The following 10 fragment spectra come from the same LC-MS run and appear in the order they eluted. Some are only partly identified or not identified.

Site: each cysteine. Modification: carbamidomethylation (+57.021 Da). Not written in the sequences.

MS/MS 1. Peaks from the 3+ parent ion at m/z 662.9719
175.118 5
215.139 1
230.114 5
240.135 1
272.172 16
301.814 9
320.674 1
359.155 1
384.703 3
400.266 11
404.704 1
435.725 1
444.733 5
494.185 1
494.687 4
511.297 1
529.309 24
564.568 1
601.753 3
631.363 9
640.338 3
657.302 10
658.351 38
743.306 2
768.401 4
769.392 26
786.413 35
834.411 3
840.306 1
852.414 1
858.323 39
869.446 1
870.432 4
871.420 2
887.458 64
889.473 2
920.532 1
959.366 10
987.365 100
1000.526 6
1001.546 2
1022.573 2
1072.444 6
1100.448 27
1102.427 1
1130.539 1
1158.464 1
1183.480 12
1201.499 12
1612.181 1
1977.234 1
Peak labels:
y1 +R	175.118
y2 +P	272.172
y3 +K	400.266
y4 +E	529.309
y5 +E	658.351
y6 +Q	786.413
y7 +T	887.458
b8	858.323
b9 +E	987.365
b9++	494.185
b10 +I	1100.448
b11 +T	1201.499
y4-H2O	511.297
y5-H2O	640.338
y5-H2O++	320.674
y6-H2O	768.401
y6-H2O++	384.703
y7-H2O	869.446
y7-NH3	870.432
b8-H2O	840.306
b11-H2O	1183.480
a9	959.366
parent-NH3+++	657.302
internal IT	215.139
internal TQ	230.114
internal TQE	359.155
ID: SDAD[Dehydrated]RDTDEITQEEKPR
Match confidence: unlikely
Competing matches: SD[Dehydrated]ADRDTDEITQEEKPR (unlikely); SDADRD[Dehydrated]TDEITQEEKPR (unlikely); SDADRDTD[Dehydrated]EITQEEKPR (unlikely)

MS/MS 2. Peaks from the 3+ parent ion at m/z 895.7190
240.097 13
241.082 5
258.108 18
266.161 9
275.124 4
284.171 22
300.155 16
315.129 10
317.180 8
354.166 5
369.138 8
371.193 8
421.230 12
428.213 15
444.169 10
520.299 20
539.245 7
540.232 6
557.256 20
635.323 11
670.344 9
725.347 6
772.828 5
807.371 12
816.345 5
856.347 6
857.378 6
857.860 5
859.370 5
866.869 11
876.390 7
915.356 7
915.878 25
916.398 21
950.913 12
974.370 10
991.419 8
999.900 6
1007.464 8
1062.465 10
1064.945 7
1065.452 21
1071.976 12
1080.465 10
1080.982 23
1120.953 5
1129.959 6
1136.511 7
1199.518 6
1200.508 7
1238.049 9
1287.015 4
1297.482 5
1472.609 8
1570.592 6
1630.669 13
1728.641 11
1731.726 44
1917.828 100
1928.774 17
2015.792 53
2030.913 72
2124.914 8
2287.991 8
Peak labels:
y2 +HK	284.171
y3 +H	421.230
y4 +V	520.299
y5 +D	635.323
y7 +GD	807.371
y8 +S[Phospho]	974.370
y11 +HAD	1297.482
y14 +SGE	1570.592
y16 +SA	1728.641
y17++ +T	915.356
y18 +V	1928.774
y19 +S	2015.792
y20++ +L	1064.945
b3 +LGE	300.155
b4 +Q	428.213
b5 +E	557.256
b6 +L	670.344
y2-H2O	266.161
y8-H3PO4	876.390
y9-H3PO4	991.419
y10-H3PO4	1062.465
y11-H3PO4	1199.518
y14-H3PO4	1472.609
y16-H3PO4	1630.669
y17-H3PO4	1731.726
y19-H3PO4	1917.828
y19-NH3++	999.900
y20-H3PO4	2030.913
y21-NH3++	1120.953
y22-H3PO4	2287.991
b5-H2O	539.245
b5-NH3	540.232
internal EQ-H2O	240.097
internal EQ	258.108
internal HH	275.124
internal GEQ	315.129
internal QEL	371.193
internal GEQE	444.169
ID: LGEQELSVTSASGEHADS[Phospho]GDDVHHK
Match confidence: confident
Bond coverage: 15 of 24
Order taken from the database: L1-E3, S10-A11, S12-E14, H15-D17, G19-D20, H24-K25

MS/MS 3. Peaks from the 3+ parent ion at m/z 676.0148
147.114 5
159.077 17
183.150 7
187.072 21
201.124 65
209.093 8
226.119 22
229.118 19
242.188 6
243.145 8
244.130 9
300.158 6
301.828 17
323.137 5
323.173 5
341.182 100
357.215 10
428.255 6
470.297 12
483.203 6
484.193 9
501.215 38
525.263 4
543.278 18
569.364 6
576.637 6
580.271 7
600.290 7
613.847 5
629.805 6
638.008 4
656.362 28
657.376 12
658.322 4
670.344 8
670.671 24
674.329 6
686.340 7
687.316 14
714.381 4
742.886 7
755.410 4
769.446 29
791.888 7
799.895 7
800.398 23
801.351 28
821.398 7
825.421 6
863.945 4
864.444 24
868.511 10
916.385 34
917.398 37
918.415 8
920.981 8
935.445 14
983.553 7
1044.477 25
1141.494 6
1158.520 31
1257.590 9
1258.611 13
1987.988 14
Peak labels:
y1 +K	147.114
y2 +D[Dehydrated]	244.130
y3 +P	341.182
y4 +C	501.215
y5 +V	600.290
y6 +S	687.316
y7 +N	801.351
y8 +D	916.385
y9 +K	1044.477
y10 +N	1158.520
y11 +V	1257.590
y14++ +DII	799.895
y15++ +K	863.945
b2 +DA	187.072
b3 +L	300.158
b4 +K	428.255
b5 +D	543.278
b6 +I	656.362
b7 +I	769.446
b8 +V	868.511
y2-H2O	226.119
y3-H2O	323.173
y4-H2O	483.203
y4-NH3	484.193
y10-NH3	1141.494
b5-H2O	525.263
a2	159.077
parent-NH3+++	670.344
internal DI-CO	201.124
internal DI	229.118
internal LK	242.188
internal NK	243.145
internal LKD	357.215
internal LKDI	470.297
ID: DALKDIIVNKDNSVCPD[Dehydrated]K
Match confidence: probable
Bond coverage: 16 of 17
Order taken from the database: D1-A2

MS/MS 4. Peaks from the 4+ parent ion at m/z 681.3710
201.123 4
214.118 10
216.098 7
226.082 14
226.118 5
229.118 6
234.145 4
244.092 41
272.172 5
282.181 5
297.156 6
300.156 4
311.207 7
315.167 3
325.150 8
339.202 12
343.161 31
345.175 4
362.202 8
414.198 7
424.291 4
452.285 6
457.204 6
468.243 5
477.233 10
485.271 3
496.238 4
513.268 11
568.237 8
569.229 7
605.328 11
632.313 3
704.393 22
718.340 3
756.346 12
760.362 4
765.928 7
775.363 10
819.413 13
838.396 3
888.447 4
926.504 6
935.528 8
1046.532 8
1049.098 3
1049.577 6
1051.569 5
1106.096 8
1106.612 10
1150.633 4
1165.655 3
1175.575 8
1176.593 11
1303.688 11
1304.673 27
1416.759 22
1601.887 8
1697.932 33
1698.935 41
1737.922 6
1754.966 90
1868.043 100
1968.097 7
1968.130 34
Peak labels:
y2 +SK	234.145
y3 +Q	362.202
y4 +D	477.233
y5 +K	605.328
y6 +V	704.393
y7 +D	819.413
y9 +NI	1046.532
y10 +E	1175.575
y11 +K	1303.688
y12 +I	1416.759
y15 +PAL	1697.932
y16 +G	1754.966
y17 +I	1868.043
b3 +AVQ[Deamidated]	300.156
b4 +N	414.198
b5 +V	513.268
b7 +NE	756.346
y3-NH3	345.175
y16-NH3	1737.922
b5-NH3	496.238
b8-NH3	838.396
b12-NH3	1176.593
b15-NH3++	765.928
a5	485.271
internal VQ[Deamidated]-CO	201.123
internal NV	214.118
internal QS	216.098
internal GPA	226.118
internal VQ[Deamidated]	229.118
internal Q[Deamidated]N	244.092
internal PAL	282.181
internal IGPA	339.202
internal VQ[Deamidated]N	343.161
internal Q[Deamidated]NVN	457.204
y15 M+1	1698.935
ID: AVQ[Deamidated]NVNEVIGPALIKENIDVKDQSK
Match confidence: likely
Competing matches: AVQN[Deamidated]VNEVIGPALIKENIDVKDQSK (unlikely)

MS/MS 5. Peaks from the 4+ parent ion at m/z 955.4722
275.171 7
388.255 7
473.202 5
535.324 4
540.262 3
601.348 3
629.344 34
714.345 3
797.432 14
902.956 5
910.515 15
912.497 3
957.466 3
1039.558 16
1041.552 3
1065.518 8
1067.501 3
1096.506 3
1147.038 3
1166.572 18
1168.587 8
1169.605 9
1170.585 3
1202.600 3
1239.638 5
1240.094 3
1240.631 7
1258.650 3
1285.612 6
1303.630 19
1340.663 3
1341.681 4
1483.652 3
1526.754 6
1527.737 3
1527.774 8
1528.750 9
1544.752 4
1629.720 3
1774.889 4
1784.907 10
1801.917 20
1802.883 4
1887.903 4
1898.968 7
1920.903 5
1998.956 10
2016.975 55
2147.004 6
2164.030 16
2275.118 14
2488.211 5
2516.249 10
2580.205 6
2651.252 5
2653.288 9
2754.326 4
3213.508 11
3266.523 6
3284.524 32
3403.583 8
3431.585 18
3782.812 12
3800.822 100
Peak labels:
y2 +QK	275.171
y3 +L	388.255
y4 +F	535.324
y9	1065.518
y10 +T	1166.572
y11 +H	1303.630
y13 +QL	1544.752
y17	2016.975
y18 +F	2164.030
b5	629.344
b7 +PA	797.432
b8 +L	910.515
b9 +E	1039.558
b11 +EA	1239.638
b14 +TGE	1526.754
b16 +KF	1801.917
b17 +P	1898.968
y11-H2O	1285.612
y13-NH3	1527.737
y17-H2O	1998.956
y18-NH3	2147.004
y19-NH3	2275.118
b29-NH3	3266.523
a5	601.348
internal PPYD	473.202
internal PALEE	540.262
internal PPYDQL	714.345
b11 M+1	1240.631
y13-NH3 M+1	1528.750
ID: RVEMIPALEEATGEKFPPYDQLHTDETNAFLQK picked at isotope +1
Match confidence: possible
Competing matches: RVEMIPALEEATGEKFPPYDQ[Deamidated]LHTDETNAFLQK (unlikely)

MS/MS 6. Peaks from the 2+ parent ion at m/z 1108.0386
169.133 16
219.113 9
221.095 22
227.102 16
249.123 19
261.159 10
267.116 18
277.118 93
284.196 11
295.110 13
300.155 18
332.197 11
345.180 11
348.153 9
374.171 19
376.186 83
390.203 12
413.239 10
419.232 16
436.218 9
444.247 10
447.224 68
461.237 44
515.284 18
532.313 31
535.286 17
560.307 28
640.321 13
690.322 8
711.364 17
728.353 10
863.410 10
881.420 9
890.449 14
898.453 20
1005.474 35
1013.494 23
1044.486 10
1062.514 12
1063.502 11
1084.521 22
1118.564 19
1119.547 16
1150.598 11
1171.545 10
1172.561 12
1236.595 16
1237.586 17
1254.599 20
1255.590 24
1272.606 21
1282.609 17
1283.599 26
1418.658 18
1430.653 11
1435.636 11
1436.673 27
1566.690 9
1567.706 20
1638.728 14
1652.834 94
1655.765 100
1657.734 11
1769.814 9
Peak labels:
y2 +MA	221.095
y12	1282.609
y15 +PEF	1655.765
b2 +FE	277.118
b3 +V	376.186
b4 +A	447.224
b5 +L	560.307
b19++	1063.502
y15-NH3	1638.728
a2	249.123
a4	419.232
a5	532.313
internal VAL	284.196
internal EVA	300.155
internal PEF	374.171
internal EVAL	413.239
ID: FEVALPEFPKEGIDASTYMA
Match confidence: probable
Bond coverage: 7 of 19
Specificity: one end was not made by the enzyme
Order taken from the database: F1-E2, P6-F8, P9-Y18

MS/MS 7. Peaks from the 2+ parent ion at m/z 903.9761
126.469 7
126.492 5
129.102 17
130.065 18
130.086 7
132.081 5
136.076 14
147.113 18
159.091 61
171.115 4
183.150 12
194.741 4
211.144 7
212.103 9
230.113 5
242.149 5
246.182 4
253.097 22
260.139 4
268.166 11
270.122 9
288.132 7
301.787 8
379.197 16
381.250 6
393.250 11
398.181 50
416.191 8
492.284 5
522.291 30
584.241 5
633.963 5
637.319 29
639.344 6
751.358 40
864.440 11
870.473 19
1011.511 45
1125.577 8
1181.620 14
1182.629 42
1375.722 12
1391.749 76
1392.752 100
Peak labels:
y1 +K	147.113
y2 +V	246.182
y3 +F	393.250
y4 +E	522.291
y5 +N[Deamidated]	637.319
y6 +N	751.358
y7 +I	864.440
y8 +F	1011.511
y10 +GL	1181.620
y12 +PL	1391.749
b2 +WT	288.132
b3 +Q	416.191
y1-H2O	129.102
y1-NH3	130.086
y11-NH3++	639.344
b2-H2O	270.122
b3-H2O	398.181
a2	260.139
internal PL-CO	183.150
internal PL	211.144
internal TQ-H2O	212.103
internal TQ	230.113
internal PLG	268.166
internal PLGL	381.250
W immonium	159.091
y12 M+1	1392.752
ID: WTQPLGLFINN[Deamidated]EFVK
Match confidence: confident
Bond coverage: 11 of 14
Order taken from the database: W1-T2, P4-L5, G6-L7

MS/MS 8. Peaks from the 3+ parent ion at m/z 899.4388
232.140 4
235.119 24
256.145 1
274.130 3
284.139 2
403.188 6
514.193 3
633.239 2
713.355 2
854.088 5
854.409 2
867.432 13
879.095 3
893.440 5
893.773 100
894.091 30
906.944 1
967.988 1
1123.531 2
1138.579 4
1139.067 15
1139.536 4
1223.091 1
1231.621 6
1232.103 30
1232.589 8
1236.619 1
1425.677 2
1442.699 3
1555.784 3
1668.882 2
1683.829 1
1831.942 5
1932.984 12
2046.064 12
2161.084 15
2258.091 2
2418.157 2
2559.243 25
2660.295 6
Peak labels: no ion series assigned
ID: unknown

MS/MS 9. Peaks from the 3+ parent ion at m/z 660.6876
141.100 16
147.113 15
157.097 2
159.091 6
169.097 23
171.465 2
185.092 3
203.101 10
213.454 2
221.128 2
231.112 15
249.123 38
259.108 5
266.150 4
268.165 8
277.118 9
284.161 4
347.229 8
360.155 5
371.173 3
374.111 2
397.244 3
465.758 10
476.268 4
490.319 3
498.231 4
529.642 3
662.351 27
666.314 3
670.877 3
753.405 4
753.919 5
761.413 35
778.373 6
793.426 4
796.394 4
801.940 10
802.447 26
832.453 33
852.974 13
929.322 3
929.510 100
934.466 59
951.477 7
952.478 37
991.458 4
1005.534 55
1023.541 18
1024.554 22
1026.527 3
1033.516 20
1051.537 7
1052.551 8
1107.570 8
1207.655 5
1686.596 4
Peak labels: no ion series assigned
ID: unassigned

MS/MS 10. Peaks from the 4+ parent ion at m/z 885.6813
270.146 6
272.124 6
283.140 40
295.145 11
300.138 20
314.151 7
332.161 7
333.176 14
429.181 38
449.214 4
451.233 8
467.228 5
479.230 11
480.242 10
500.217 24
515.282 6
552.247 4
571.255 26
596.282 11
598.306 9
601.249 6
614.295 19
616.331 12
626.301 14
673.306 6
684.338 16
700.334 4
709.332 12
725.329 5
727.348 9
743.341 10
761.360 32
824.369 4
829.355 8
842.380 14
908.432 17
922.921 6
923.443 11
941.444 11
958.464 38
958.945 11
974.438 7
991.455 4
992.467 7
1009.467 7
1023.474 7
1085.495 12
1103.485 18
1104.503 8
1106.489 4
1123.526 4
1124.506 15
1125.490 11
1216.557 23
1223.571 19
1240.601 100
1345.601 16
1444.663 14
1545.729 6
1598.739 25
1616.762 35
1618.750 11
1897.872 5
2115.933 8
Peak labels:
y3 +TNV	333.176
y4 +F	480.242
y8	958.464
y11 +PGQ	1240.601
b5	515.282
b6 +T	616.331
b10	974.438
b11 +E	1103.485
b11++	552.247
b12 +I	1216.557
b13 +E	1345.601
b13++	673.306
b14 +V	1444.663
b15 +T	1545.729
b16 +A	1616.762
b18++ +PM	922.921
b21 +AEA	2115.933
y8-NH3	941.444
y11-NH3	1223.571
b3-NH3	270.146
b11-H2O	1085.495
b16-H2O	1598.739
b19-H2O	1897.872
internal AEA	272.124
internal PGQ	283.140
internal FF	295.145
internal APM	300.138
internal PSF-H2O	314.151
internal PSF	332.161
internal PMAE	429.181
internal PSFF	479.230
internal PMAEA	500.217
internal PMAEAA	571.255
internal PGQPSF	614.295
ID: TGKDLTN[Deamidated]GGEEIEVTAPMAEAALPGQPSFFFTNV
Match confidence: probable
Bond coverage: 15 of 33
Order taken from the database: T1-L5, N7-E10, P17-M18, A19-A21, A22-L23, P24-Q26, P27-F30, T32-V34

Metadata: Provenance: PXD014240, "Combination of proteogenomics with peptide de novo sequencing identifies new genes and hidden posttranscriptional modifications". The origin of the sample is Sordaria macrospora. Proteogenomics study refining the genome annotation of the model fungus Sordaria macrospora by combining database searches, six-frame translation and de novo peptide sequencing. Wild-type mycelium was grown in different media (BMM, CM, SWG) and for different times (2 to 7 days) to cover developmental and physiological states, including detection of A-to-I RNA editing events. Experimental condition: strain: R19027 (wild type); genotype: wild type; genome: PRJNA391581; material: mycelium; time: 7 days; medium: BMM liquid medium; method: trypsin digestion, pH 8. Proteolysis was carried out with trypsin.